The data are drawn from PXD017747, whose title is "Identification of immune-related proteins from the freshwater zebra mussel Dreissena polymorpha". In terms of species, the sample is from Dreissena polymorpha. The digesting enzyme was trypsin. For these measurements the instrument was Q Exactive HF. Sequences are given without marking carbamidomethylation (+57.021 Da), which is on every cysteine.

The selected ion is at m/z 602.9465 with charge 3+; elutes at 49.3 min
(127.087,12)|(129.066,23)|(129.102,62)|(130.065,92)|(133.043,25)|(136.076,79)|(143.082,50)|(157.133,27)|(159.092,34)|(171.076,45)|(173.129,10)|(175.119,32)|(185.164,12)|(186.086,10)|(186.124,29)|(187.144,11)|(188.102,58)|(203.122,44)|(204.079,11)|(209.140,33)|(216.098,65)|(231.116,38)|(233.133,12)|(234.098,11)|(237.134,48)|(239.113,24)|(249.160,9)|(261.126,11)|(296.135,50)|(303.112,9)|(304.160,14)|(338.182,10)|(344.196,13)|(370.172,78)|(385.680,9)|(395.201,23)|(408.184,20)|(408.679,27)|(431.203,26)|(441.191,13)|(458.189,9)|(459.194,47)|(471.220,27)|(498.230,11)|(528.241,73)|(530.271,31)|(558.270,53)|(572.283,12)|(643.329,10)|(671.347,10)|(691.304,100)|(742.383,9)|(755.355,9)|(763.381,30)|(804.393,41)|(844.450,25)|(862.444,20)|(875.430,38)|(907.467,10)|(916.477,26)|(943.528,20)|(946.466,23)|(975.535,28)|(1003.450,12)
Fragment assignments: imm C(cam) 133.043 | imm Y 136.076 | imm W 159.092 | a2 188.102 | b2 216.098 | int. GTH 296.135 | int. CAA 303.112 | int. THV 338.182 | y3 370.172 | int. GTHV 395.201 | b8-NH3²⁺ 458.189 | y4 471.220 | b5-NH3 498.230 | y5 528.241 | y6 691.304 | y7 804.393 | y8 875.430 | y9 946.466 | b9 1003.450
Matches:
#1 NTGKNWCAALYGTHVD (99%)
Formula: C78H115N23O25S; Mass error: +1.2 ppm; Share of listed intensity explained: 41%; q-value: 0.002; Protein: Uncharacterized protein (DPMN_101509, A0A9D4R964); Species: Dreissena polymorpha